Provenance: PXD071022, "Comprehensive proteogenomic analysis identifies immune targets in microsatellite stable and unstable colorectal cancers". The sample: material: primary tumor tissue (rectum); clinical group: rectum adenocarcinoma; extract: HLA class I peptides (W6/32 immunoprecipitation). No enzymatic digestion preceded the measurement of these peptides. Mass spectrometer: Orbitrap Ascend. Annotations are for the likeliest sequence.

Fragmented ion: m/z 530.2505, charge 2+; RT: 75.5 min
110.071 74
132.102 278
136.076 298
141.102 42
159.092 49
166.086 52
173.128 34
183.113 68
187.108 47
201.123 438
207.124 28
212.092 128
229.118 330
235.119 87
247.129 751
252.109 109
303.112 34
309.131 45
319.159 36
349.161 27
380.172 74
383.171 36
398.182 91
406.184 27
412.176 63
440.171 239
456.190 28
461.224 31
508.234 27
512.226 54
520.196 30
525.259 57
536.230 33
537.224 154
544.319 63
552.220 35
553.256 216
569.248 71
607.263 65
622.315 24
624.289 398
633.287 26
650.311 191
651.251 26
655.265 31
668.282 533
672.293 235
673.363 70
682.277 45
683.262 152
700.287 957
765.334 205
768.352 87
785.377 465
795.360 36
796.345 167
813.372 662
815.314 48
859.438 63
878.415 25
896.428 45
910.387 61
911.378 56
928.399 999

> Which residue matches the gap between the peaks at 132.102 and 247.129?
The separation is 115.027, consistent with aspartate (D) at residue mass 115.027.

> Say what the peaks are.
- 132.102: y1
- 247.129: y2
- 896.428: y8
- 398.182: b3
- 512.226: b4
- 569.248: b5
- 700.287: b6
- 813.372: b7
- 928.399: b8
- 229.118: y2-H2O
- 878.415: y8-H2O
- 380.172: b3-H2O
- 552.220: b5-NH3
- 682.277: b6-H2O
- 683.262: b6-NH3
- 795.360: b7-H2O
- 796.345: b7-NH3
- 910.387: b8-H2O
- 911.378: b8-NH3
- 456.190: b8-NH3++
- 672.293: a6
- 785.377: a7
- 207.124: int PH-CO
- 235.119: int PH
- 252.109: int HN
- 303.112: int NGM
- 309.131: int HNG
- 349.161: int PHN
- 406.184: int PHNG
- 440.171: int HNGM
- 537.224: int PHNGM
- 650.311: int PHNGMI
- 110.071: imm. H
- 136.076: imm. Y

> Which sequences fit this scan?
YPHNGMIDL (very strong)

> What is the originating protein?
Sodium/potassium-transporting ATPase subunit beta-3 (ATP1B3, P54709), residues 204 to 212.